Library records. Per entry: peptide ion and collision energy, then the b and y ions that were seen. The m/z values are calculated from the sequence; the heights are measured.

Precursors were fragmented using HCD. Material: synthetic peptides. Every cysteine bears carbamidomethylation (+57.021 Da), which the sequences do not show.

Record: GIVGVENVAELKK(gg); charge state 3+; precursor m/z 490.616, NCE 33
- 702.414	100 (y5)
- 171.113	45 (b2)
- 389.251	39 (y2)
- 502.335	38 (y3)
- 631.377	36 (y4)
- 261.156	23 (y1)
- 801.483	21 (y6)
- 915.526	18 (y7)
- 1044.568	12 (y8)
- 270.181	10 (b3)
- 327.203	9 (b4)
- 669.357	6 (b7)
- 572.322	4 (y9 2+)
- 650.367	4 (y11 2+)
- 426.271	3 (b5)
- 555.314	3 (b6)
- 600.833	3 (y10 2+)
- 522.788	2 (y8 2+)
- 768.425	2 (b8)
- 1200.658	2 (y10)
- 351.711	1 (y5 2+)
- 401.245	1 (y6 2+)
- 458.267	1 (y7 2+)
- 1143.637	1 (y9)

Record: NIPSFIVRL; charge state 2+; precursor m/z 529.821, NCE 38
- 831.509	100 (y7)
- 734.456	49 (y6)
- 647.424	26 (y5)
- 500.355	12 (y4)
- 416.258	8 (y7 2+)
- 387.271	7 (y3)
- 228.134	6 (b2)
- 132.102	3 (y1)
- 288.203	3 (y2)

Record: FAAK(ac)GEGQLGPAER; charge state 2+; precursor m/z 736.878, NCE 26
- 1013.501	100 (y10)
- 529.273	48 (y5)
- 827.437	36 (y8)
- 627.826	28 (y12 2+)
- 642.357	25 (y6)
- 592.307	23 (y11 2+)
- 460.255	19 (b4)
- 472.251	19 (y4)
- 956.480	18 (y9)
- 1183.607	17 (y11)
- 219.113	16 (b2)
- 944.484	13 (b9)
- 1254.644	13 (y12)
- 770.416	10 (y7)
- 290.150	9 (b3)
- 175.119	6 (y1)
- 304.162	4 (y2)
- 646.320	4 (b6)
- 831.400	4 (b8)
- 517.277	3 (b5)
- 663.344	3 (y13 2+)
- 375.199	2 (y3)
- 703.341	2 (b7)

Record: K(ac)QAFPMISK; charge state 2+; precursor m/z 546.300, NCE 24
- 793.428	100 (y7)
- 299.171	50 (b2)
- 575.322	36 (y5)
- 722.391	25 (y6)
- 234.145	24 (y2)
- 370.208	18 (b3)
- 921.486	14 (y8)
- 517.277	13 (b4)
- 858.454	13 (b7)
- 147.113	6 (y1)
- 347.229	5 (y3)
- 745.370	5 (b6)
- 945.486	3 (b8)

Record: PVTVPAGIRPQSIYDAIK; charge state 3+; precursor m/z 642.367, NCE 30
- 764.928	100 (y14 2+)
- 864.986	54 (y16 2+)
- 298.176	21 (b3)
- 197.128	20 (b2)
- 814.462	10 (y15 2+)
- 147.113	9 (y1)
- 914.520	9 (y17 2+)
- 331.234	5 (y3)
- 397.245	5 (b4)
- 260.197	4 (y2)
- 680.883	2 (y12 2+)
- 716.401	2 (y13 2+)
- 1034.552	2 (y9)

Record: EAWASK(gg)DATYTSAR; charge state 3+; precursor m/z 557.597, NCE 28
- 434.236	100 (y4)
- 597.299	95 (y5)
- 698.347	53 (y6)
- 607.294	44 (y10 2+)
- 884.411	40 (y8)
- 642.813	34 (y11 2+)
- 333.188	33 (y3)
- 735.852	26 (y12 2+)
- 769.384	23 (y7)
- 563.778	22 (y9 2+)
- 201.087	13 (b2)
- 299.153	11 (y5 2+)
- 387.166	9 (b3)
- 175.119	7 (y1)
- 246.156	6 (y2)
- 458.203	6 (b4)
- 771.371	4 (y13 2+)
- 1213.581	4 (y10)
- 217.622	3 (y4 2+)
- 349.677	3 (y6 2+)
- 1074.485	2 (b9)
- 1126.549	2 (y9)
- 545.235	1 (b5)
- 902.400	1 (b7)
- 973.437	1 (b8)

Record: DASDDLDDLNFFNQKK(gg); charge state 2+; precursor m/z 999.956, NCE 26
- 1039.532	100 (y7)
- 778.421	81 (y5)
- 631.352	72 (y4)
- 925.489	72 (y6)
- 1382.670	65 (y10)
- 261.156	53 (y1)
- 906.924	51 (y14 2+)
- 1267.643	48 (y9)
- 847.295	47 (b8)
- 389.251	43 (y2)
- 504.157	43 (b5)
- 1152.616	42 (y8)
- 617.241	37 (b6)
- 960.379	34 (b9)
- 1221.491	33 (b11)
- 732.268	29 (b7)
- 517.309	26 (y3)
- 805.894	21 (y12 2+)
- 863.408	19 (y13 2+)
- 1495.754	18 (y11)
- 187.071	17 (b2)
- 389.130	15 (b4)
- 1074.422	15 (b10)
- 274.103	12 (b3)
- 748.381	12 (y11 2+)
- 1368.559	12 (b12)
- 1482.602	5 (b13)
- 1725.808	5 (y13)
- 691.839	2 (y10 2+)